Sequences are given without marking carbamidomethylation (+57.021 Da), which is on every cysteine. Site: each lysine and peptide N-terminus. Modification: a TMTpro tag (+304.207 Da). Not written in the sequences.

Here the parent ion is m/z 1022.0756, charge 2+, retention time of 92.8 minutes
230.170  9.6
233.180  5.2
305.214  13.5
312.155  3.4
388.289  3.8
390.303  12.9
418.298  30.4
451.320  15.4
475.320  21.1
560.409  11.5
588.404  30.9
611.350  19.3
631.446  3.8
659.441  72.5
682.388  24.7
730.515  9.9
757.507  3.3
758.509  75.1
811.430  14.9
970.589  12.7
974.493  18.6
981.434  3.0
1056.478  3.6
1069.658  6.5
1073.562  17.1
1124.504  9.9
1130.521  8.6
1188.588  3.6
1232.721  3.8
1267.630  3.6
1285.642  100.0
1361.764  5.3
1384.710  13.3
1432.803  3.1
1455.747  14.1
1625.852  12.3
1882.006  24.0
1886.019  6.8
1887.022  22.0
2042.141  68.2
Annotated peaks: 451.320 y1 +K, 611.350 y2 +C, 682.388 y3 +A, 811.430 y4 +E, 974.493 y5 +Y, 1073.562 y6 +V, 1188.588 y7 +D, 1285.642 y8 +P, 1384.710 y9 +V, 1455.747 y10 +A, 1625.852 y12 +GI, 418.298 b1 +I, 475.320 b2 +G, 588.404 b3 +I, 659.441 b4 +A, 758.509 b5 +V, 970.589 b7 +PD, 1069.658 b8 +V, 1232.721 b9 +Y, 1361.764 b10 +E, 1432.803 b11 +A, 1267.630 y8-H2O, 390.303 a1, 560.409 a3, 631.446 a4, 730.515 a5, 312.155 internal VPD, 305.214 tag ion
Peptide matches:
#1 IGIAVPDVYEACK - 99%
Formula: C80[13C]14H153N17[15N]4O26S
Calculated monoisotopic mass: 2042.1367 Da
Explained intensity: 77%
Bonds covered: 12 of 12
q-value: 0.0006
Protein match: Lactoylglutathione lyase (Glo1, Q6P7Q4)
Precursor neutral mass: 2042.137 Da
Cleavage: one end was not made by the enzyme

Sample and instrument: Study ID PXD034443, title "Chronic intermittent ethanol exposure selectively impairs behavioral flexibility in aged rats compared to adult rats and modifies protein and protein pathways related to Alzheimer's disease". The sample derives from Rattus norvegicus. Experimental condition: material: hippocampus; time: young adult (8 weeks old at start); tmt mix: ethanol gavage and water gavage rats; fraction: 7. Digestion enzyme: trypsin. The data come from Q Exactive HF.